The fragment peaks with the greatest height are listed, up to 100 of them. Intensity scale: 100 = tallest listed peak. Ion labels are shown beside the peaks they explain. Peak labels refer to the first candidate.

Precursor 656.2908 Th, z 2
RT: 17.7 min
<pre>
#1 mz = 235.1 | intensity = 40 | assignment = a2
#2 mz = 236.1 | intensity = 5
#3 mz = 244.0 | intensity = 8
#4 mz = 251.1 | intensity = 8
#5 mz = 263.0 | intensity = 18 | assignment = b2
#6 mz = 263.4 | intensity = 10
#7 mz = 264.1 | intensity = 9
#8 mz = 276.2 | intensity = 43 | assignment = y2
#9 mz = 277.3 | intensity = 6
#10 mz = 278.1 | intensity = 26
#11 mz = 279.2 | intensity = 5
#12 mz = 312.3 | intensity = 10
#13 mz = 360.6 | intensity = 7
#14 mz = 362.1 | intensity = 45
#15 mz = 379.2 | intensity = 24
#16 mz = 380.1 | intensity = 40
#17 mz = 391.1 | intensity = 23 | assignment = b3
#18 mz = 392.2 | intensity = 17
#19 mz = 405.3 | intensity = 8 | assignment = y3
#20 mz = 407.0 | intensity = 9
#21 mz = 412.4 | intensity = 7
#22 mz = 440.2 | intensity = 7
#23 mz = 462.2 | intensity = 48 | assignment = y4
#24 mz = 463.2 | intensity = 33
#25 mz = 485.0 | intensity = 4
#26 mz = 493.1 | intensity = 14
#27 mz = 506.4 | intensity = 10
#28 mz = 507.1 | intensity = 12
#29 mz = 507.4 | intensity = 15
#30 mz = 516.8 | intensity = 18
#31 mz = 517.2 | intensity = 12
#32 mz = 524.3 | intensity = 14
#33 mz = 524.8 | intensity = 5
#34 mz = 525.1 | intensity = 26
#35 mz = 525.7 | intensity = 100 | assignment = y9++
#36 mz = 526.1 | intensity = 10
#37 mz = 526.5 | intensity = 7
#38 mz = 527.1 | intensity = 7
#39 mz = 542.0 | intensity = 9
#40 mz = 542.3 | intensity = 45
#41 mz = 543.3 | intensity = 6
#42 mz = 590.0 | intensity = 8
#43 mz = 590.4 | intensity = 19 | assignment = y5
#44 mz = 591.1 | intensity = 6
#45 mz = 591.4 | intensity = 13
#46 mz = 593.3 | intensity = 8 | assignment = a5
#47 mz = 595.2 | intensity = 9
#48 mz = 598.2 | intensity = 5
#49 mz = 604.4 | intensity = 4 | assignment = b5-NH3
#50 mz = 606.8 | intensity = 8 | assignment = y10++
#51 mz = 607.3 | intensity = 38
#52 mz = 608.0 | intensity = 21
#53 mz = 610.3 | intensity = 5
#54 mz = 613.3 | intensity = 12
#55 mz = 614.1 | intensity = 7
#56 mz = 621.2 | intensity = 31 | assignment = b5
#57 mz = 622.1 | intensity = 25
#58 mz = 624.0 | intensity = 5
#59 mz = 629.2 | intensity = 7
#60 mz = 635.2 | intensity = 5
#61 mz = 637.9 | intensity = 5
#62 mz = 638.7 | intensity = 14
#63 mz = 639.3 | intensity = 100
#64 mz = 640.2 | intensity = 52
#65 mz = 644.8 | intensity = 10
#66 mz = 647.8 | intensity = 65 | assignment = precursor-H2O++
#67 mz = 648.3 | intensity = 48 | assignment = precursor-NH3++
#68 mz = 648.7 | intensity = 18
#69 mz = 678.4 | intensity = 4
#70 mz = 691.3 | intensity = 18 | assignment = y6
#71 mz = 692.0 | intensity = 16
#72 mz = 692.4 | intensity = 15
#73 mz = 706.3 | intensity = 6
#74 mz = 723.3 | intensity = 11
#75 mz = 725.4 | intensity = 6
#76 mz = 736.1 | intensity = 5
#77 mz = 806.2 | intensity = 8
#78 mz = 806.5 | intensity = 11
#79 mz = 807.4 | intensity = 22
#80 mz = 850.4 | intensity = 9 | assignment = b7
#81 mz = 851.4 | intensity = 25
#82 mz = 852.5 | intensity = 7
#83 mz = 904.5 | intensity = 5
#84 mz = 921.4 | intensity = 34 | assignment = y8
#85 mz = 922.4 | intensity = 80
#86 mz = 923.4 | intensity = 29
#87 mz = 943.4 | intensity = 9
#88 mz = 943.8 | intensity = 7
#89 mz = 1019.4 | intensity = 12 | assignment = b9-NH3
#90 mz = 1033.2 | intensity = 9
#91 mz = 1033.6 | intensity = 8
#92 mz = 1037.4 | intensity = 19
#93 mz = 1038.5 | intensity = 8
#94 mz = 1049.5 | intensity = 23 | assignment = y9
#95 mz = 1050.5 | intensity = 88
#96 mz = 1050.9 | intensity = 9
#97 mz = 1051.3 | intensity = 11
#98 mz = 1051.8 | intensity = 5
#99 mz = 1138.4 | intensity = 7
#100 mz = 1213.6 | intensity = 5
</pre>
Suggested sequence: VYQDDTQGETR
Est. probability: 0.99
Calculated mass: 1310.5739 Da
Explained intensity: 30%
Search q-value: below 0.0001
Protein match: GH16 domain-containing protein (AB1Y20_003071, A0AB34JCJ9)
Protein positions: 574-584
Organism: Prymnesium parvum
Measured neutral mass: 1310.567 Da
Order taken from the database: T10-R11

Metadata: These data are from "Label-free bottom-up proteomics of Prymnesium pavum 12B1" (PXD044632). Species sampled: Prymnesium parvum. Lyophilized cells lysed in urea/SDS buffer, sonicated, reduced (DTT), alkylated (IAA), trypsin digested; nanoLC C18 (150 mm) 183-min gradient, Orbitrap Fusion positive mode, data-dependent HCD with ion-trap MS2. Sample conditions: strain: 12B1; material: lyophilized cell pellet; extract: tryptic peptides (urea/SDS lysate). Proteins were subjected to digestion with trypsin. The fragmentation method was CID, and the measurements were made on Orbitrap Fusion. MS2 resolution: low (0.5 m/z tolerance).